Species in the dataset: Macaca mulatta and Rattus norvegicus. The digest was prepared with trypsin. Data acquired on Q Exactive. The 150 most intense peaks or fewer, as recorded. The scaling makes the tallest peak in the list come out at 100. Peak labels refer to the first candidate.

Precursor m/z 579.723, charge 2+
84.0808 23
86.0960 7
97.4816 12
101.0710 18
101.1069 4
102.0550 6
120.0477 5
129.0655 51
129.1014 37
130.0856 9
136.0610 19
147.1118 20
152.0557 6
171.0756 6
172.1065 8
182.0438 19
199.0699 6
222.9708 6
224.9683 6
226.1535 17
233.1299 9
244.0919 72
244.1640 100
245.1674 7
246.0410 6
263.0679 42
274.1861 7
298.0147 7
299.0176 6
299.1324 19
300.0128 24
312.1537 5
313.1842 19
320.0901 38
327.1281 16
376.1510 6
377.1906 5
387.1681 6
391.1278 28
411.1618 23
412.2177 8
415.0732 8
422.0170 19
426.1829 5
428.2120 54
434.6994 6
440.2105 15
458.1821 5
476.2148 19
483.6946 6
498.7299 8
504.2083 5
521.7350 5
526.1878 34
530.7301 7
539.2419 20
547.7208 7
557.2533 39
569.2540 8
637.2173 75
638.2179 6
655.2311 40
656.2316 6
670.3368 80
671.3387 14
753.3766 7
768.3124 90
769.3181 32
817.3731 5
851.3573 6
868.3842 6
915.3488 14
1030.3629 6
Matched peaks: imm. K-NH3 84.0808, imm. L/I 86.0960, a2 101.0710, imm. K 101.1069, imm. E 102.0550, b2 129.0655, y1-H2O 129.1014, y1-NH3 130.0856, y1 147.1118, y2-H2O 226.1535, b3 244.0919, y2 244.1640, y2 iso1 245.1674, int. DM(+15.99) 263.0679, y3-H3PO4 313.1842, int. GDM(+15.99) 320.0901, b4-CH4SO 327.1281, y6-NH3++ 376.1510, b4 391.1278, y3 411.1618, y4-H3PO4 428.2120, b5-CH4SO 440.2105, y7++ 458.1821, a5 476.2148, b5 504.2083, y4 526.1878, prec-H3PO4++ 530.7301, prec-CH4SO++ 547.7208, y5-H3PO4 557.2533, b6-CH4SO 569.2540, y5-H2O 637.2173, y5-H2O iso1 638.2179, y5 655.2311, y5 iso1 656.2316, y6-H3PO4 670.3368, y6-H3PO4 iso1 671.3387, y6 768.3124, y6 iso1 769.3181, y7-H3PO4 817.3731, y7 915.3488
Likeliest peptide: AGDM(+15.99)LEDS(+79.97)PK
P(correct): 99%
Explained intensity: 79%; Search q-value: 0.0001; Protein: Hepatoma-derived growth factor (Hdgf, Q8VHK7); Position in protein: 158-167; Measured neutral mass: 1157.431 Da